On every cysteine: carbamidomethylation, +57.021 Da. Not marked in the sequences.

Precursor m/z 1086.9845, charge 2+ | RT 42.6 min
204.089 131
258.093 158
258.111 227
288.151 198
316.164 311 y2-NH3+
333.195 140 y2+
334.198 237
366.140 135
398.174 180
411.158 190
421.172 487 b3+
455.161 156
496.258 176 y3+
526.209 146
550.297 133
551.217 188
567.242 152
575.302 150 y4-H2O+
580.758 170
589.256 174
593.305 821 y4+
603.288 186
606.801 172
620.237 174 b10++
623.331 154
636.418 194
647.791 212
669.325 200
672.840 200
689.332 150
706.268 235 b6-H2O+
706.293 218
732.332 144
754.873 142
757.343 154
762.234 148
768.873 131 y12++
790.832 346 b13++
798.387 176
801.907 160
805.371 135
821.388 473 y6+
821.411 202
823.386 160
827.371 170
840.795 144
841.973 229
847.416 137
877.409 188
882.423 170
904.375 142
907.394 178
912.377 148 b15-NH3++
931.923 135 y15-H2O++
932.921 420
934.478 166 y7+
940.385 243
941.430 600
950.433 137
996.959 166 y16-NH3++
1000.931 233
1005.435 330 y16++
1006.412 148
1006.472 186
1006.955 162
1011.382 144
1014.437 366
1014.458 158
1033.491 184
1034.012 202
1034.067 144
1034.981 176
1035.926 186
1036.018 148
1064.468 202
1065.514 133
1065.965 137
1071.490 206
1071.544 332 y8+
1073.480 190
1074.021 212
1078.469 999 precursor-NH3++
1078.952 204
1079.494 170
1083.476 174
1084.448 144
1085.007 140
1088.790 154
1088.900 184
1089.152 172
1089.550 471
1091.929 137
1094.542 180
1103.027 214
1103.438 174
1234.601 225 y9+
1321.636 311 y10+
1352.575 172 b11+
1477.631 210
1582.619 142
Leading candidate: YEQESSQSYHLNNPYWK
Estimated probability: 99%
Runners-up: -
Elemental formula: C98H133N25O32
Theoretical neutral mass: 2171.9548 Da
Error: -0.2 ppm
Matched intensity: 30%
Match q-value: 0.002
Residues whose order the peaks leave open: E2-Q3, E4-S5, S6-Q7, W16-K17

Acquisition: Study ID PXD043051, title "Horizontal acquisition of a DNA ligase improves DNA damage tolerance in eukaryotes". The sample material stems from Adineta vaga. Experimental condition: material: whole animal soluble protein extract. Cleaved with trypsin. Note that the instrument was timsTOF Pro.